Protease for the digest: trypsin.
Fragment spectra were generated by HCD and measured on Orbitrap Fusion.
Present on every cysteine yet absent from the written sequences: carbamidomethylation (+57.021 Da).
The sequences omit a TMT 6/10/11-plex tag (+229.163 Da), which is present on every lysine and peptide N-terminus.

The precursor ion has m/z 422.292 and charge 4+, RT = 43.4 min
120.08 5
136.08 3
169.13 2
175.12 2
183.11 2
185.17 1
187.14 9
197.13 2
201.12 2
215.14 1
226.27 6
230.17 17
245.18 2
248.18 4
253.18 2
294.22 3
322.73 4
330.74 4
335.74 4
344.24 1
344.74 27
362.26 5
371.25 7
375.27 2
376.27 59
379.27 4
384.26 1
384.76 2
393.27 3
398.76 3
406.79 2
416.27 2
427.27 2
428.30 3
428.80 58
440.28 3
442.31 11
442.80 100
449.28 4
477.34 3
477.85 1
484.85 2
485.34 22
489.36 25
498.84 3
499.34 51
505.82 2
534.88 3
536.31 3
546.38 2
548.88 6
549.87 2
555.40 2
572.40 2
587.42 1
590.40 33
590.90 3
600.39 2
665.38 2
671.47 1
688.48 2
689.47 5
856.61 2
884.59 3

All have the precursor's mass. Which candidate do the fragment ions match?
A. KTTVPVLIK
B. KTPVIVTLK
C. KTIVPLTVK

Candidate B.

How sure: very high
Labelled peaks: [(169.13, "internal-PV-28"), (183.11, "internal-VT-18"), (187.14, "internal-TL-28"), (197.13, "internal-PV"), (201.12, "internal-VT"), (215.14, "internal-TL"), (230.17, "cleaved tag"), (245.18, "y2^2+"), (294.22, "b1^2+"), (335.74, "b2-18^2+"), (344.74, "b2^2+"), (376.27, "y1"), (384.26, "b3-18^2+"), (393.27, "b3^2+"), (442.31, "y6-18^2+"), (442.80, "b4^2+"), (489.36, "y2"), (499.34, "b5^2+"), (548.88, "b6^2+"), (572.40, "y3-18"), (587.42, "b1"), (590.40, "y3"), (671.47, "y4-18"), (688.48, "b2"), (689.47, "y4"), (884.59, "b4")]